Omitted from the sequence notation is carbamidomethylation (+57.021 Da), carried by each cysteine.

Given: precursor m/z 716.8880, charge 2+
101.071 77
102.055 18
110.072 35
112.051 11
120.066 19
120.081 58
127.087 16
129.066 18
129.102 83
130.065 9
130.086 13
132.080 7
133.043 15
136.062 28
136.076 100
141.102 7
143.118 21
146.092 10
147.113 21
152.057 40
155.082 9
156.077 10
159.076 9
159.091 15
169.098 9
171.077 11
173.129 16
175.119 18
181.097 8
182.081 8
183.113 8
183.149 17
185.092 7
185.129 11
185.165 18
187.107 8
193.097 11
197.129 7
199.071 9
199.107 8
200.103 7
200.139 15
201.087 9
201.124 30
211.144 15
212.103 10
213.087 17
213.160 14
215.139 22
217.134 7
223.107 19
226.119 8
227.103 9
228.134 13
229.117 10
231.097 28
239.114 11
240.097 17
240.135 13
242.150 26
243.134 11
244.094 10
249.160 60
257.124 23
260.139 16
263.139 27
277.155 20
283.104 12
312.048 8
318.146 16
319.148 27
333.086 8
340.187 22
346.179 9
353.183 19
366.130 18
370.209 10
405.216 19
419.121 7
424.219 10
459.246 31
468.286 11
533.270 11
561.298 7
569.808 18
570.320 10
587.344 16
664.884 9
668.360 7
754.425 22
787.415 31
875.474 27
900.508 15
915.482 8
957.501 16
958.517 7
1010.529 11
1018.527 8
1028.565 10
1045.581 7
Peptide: YLQQLAEKPLET, probability 99%
PTMs: none
Chemical formula: C65H105N15O21
Calculated monoisotopic mass: 1431.7609 Da
Error: +0.3 ppm
Explained intensity: 31%
Backbone bonds with an ion: 7 of 11
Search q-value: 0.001
Protein's organism: Mus musculus
Neutral mass: 1431.761 Da
Order not fixed by the main ion series: Y1-L2, A6-E7, P9-E11
Assignments:
101.07 → Q immonium
102.06 → y1-H2O
120.07 → y1
136.08 → Y immonium
231.10 → y2-H2O
249.16 → a2
277.16 → b2
340.19 → int(PLE)
370.21 → int(LQQ)
405.22 → b3
459.25 → y4
468.29 → int(EKPL)
533.27 → b4
569.81 → y10-H2O++
570.32 → y5-NH3
587.34 → y5
787.42 → y7
900.51 → y8
957.50 → b8-NH3
1028.57 → y9

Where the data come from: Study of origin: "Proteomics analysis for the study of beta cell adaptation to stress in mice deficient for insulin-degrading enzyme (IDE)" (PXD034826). Sample species: Mus musculus. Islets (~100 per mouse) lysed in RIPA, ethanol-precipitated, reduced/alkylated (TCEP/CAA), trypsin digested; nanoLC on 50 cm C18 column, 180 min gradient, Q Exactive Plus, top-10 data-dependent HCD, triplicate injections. Recorded for this sample: strain: NOD; material: pancreatic islets. Digestion was done with trypsin. Fragment m/z values are singly charged equivalents where a charge could be assigned, and as recorded otherwise.